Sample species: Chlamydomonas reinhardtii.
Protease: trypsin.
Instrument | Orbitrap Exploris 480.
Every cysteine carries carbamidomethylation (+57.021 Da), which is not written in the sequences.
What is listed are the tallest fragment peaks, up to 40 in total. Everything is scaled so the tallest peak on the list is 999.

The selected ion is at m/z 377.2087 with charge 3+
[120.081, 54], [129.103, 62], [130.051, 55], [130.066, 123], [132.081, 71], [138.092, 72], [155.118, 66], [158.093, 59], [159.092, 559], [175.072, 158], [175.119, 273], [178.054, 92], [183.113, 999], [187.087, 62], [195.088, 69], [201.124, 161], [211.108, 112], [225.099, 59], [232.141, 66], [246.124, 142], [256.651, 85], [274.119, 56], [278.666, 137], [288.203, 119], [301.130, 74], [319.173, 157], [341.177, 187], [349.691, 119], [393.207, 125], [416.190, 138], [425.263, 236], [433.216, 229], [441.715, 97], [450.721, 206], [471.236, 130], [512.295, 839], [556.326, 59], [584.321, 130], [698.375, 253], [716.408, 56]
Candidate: LYHGLLNSGR [99%]
Modified residues: none
Elemental formula: C50H80N16O14
Calculated monoisotopic mass: 1128.6040 Da
Precursor error: +0.2 ppm
Share of listed intensity explained: 19%
Bonds covered: 7 of 9
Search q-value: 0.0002
Protein: Rieske domain-containing protein (CHLRE_17g724700v5, A0A2K3CQL5)
Residues: 328-337
Interpreted peaks:
y1 175.12
y2 232.14
y3 319.17
y4 433.22
y7 716.41
b4 471.24
b5 584.32
y1-NH3 158.09
y4-NH3 416.19
a5 556.33